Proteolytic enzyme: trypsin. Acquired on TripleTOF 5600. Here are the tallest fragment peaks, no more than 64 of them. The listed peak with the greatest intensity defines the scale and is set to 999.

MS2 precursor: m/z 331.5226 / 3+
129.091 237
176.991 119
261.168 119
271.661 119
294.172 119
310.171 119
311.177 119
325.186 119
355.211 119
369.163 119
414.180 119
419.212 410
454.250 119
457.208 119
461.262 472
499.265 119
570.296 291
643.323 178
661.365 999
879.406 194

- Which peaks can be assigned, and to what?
  y2 +YK 310.171 | y7++ 461.262 | b4 457.208 | b5 +L 570.296 | NRDL internal 499.265

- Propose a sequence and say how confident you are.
  ANRDLIYK, 95%

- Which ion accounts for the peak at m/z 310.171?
  m/z 310.171 represents y2, namely the last 2 residues (YK), charge 1+.

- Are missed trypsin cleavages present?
  Missed cleavages: 1; C-terminal to R3.